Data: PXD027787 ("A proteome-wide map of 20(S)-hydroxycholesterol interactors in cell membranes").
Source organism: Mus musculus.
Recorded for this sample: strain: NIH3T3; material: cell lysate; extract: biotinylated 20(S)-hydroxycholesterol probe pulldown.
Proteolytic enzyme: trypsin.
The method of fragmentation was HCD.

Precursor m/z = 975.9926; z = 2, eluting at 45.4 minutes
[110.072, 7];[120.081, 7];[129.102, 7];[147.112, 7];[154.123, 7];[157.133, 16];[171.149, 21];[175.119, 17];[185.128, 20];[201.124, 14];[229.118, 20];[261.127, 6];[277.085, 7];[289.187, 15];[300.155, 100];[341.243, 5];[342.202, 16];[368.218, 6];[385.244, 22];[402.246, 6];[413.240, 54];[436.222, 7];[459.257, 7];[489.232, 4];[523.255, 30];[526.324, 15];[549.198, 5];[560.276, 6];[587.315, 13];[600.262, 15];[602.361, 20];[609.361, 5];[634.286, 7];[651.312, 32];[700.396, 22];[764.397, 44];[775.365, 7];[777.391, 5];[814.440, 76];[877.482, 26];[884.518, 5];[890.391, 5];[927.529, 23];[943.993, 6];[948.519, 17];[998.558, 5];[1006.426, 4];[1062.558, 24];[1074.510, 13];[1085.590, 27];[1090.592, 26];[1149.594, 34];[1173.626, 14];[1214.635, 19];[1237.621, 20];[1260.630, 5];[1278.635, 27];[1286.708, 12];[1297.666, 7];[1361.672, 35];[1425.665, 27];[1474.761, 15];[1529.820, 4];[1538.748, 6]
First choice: ALDLLM(+15.99)ESNAIIQSM(+15.99)AAK
Certainty: 99%
Other candidates: n/a
Mass error: -4.9 ppm
Share of listed intensity explained: 70%
Bonds covered: 15 of 17
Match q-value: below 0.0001
Species: Mus musculus
Neutral mass: 1949.971 Da
Residues the ladder does not order: A1-L2
Peak annotations: 129.10 is y1-H2O; 147.11 is y1; 157.13 is a2; 185.13 is b2; 201.12 is y2-NH3; 229.12 is int(LD); 261.13 is int(LM(+15.99)); 277.09 is int(M(+15.99)E); 289.19 is y3; 300.16 is b3; 342.20 is int(LDL); 385.24 is a4; 413.24 is b4; 436.22 is y4; 459.26 is y5-CH4SO; 523.26 is y5; 526.32 is b5; 587.32 is y6-CH4SO; 609.36 is b6-CH4SO; 634.29 is y6-NH3; 651.31 is y6; 700.40 is y7-CH4SO; 764.40 is y7; 877.48 is y8; 884.52 is y9-CH4SO; 943.99 is p-CH4SO^2; 948.52 is y9; 998.56 is y10-CH4SO; 1062.56 is y10; 1074.51 is b10; 1085.59 is y11-CH4SO; 1149.59 is y11; 1214.64 is y12-CH4SO; 1260.63 is y12-H2O; 1278.64 is y12; 1361.67 is y13-CH4SO; 1425.67 is y13; 1474.76 is y14-CH4SO; 1538.75 is y14